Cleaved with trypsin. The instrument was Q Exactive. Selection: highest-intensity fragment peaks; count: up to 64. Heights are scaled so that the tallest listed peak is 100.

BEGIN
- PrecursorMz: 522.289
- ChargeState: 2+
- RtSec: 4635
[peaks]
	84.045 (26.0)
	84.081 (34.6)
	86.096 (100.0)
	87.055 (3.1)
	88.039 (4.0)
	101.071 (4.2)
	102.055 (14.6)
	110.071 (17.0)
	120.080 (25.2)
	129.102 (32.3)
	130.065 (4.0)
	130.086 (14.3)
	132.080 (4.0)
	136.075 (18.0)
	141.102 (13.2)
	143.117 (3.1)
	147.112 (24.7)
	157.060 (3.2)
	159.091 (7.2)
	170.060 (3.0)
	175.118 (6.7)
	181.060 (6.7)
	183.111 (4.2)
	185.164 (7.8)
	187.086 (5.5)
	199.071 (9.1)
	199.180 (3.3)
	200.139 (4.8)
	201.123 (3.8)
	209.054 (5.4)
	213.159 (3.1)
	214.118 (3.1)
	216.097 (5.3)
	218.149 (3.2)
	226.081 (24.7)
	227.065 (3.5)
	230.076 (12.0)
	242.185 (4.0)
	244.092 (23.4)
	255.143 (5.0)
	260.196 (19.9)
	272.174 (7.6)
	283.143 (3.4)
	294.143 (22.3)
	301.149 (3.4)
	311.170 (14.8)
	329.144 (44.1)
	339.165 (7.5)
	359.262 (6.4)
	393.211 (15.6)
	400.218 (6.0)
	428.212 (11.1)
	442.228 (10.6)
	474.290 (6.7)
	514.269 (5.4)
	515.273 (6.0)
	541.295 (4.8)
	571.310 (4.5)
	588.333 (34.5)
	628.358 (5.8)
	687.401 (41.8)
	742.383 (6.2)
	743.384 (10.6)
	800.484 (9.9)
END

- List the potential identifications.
  ENIVNDVIK
How sure: confident
Next best: none

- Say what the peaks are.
  E-H2O immonium at 84.045; K-NH3 immonium at 84.081; L/I immonium at 86.096; N immonium at 87.055; D immonium at 88.039; a1 at 102.055; y1-H2O at 129.102; y1-NH3 at 130.086; y1 at 147.112; int IV-CO at 185.164; int IV at 213.159; int VN at 214.118; a2 at 216.097; b2-H2O at 226.081; b2-NH3 at 227.065; int ND at 230.076; y2-H2O at 242.185; b2 at 244.092; y2 at 260.196; int VND at 329.144; b3-H2O at 339.165; y3 at 359.262; int VNDV at 428.212; int IVND at 442.228; y4 at 474.290; y5-NH3 at 571.310; y5 at 588.333; y6 at 687.401; y7 at 800.484

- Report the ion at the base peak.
  m/z 86.096 is identified as L/I immonium, representing the immonium ion of leucine or isoleucine.